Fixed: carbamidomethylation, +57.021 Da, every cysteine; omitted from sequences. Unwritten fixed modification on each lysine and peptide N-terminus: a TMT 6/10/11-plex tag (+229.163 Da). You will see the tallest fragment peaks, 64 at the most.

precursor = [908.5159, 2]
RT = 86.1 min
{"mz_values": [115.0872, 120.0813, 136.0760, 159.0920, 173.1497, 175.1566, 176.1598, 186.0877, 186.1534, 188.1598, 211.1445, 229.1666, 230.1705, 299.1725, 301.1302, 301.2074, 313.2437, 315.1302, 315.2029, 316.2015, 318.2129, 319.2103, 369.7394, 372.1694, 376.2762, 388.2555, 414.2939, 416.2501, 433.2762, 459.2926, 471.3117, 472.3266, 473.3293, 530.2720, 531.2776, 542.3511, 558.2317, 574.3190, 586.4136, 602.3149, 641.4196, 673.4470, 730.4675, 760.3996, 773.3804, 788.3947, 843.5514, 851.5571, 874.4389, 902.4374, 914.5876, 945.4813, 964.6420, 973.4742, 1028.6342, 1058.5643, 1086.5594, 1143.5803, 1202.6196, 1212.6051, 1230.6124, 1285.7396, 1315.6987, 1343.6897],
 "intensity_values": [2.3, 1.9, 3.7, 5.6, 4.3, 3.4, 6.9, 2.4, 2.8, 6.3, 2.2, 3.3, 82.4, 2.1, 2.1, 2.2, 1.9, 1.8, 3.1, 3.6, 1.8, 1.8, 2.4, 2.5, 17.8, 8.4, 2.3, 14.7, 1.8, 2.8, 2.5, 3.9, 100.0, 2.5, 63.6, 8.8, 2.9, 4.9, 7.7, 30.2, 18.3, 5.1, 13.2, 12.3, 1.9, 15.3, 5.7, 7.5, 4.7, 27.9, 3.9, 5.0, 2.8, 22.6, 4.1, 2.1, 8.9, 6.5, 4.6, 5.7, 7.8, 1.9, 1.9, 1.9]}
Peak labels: [(376.28, "y1"), (473.33, "y2"), (586.41, "y3"), (673.45, "y4"), (730.47, "y5"), (843.55, "y6"), (914.59, "y7"), (1028.63, "y8"), (1285.74, "y10"), (416.25, "b1"), (531.28, "b2"), (602.31, "b3"), (788.39, "b4"), (902.44, "b5"), (973.47, "b6"), (1086.56, "b7"), (1143.58, "b8"), (1230.61, "b9"), (1343.69, "b10"), (1212.61, "b9-H2O"), (388.26, "a1"), (574.32, "a3"), (760.40, "a4"), (874.44, "a5"), (945.48, "a6"), (1058.56, "a7"), (1202.62, "a9"), (1315.70, "a10"), (186.09, "NA internal"), (211.14, "LP internal"), (299.17, "NAL internal"), (301.13, "WN internal"), (372.17, "AWN internal"), (159.09, "immonium W"), (230.17, "intact tag")]
Proposed sequence: WDAWNALGSLPK 99%
Calculated mass: 1815.0085 Da | Mass error: +4.8 ppm | Bond coverage: 11 of 11 | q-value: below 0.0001 | Source protein: Enoyl-CoA delta isomerase 2 (Eci2, Q9WUR2) | Position in protein: 91-102 | Protein's organism: Mus musculus | Order not fixed by the main ion series: none

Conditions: Species: Mus musculus. Experimental condition: material: skeletal muscle. The protease used was trypsin. Run on Q Exactive HF.